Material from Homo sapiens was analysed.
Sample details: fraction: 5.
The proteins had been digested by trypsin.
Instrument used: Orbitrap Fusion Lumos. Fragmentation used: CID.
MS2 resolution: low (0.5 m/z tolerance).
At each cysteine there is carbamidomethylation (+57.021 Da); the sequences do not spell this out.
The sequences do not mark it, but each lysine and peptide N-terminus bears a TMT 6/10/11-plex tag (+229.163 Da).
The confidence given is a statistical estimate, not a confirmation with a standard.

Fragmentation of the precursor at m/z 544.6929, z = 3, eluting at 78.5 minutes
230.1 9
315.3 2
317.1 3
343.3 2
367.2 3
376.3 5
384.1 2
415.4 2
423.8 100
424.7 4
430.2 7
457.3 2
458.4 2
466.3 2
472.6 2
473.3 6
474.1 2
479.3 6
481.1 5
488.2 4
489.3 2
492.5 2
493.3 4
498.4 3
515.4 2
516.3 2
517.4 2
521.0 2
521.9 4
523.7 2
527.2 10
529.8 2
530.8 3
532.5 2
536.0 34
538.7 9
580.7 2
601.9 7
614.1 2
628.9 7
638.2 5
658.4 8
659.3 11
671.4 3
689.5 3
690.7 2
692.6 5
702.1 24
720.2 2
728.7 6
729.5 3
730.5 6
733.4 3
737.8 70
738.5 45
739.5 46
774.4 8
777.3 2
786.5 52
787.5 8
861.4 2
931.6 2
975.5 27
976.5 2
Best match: SIIQDLKK (prob. 0.99)
Formula: C66[13C]12H137N14[15N]3O19; Monoisotopic mass: 1631.0590 Da; Precursor mass error: -1.3 ppm; Intensity explained: 35%; Taxon: Homo sapiens; Order not fixed by the main ion series: I3-Q4
Ion assignments:
m/z 317.1: b1+
m/z 376.3: y1+
m/z 423.8: y3++
m/z 430.2: b2+
m/z 515.4: a3+
m/z 538.7: precursor-H2O+++
m/z 601.9: y6++
m/z 628.9: b7++
m/z 658.4: y7++
m/z 671.4: b4+
m/z 733.4: y2+
m/z 786.5: b5+
m/z 787.5: b5+ iso1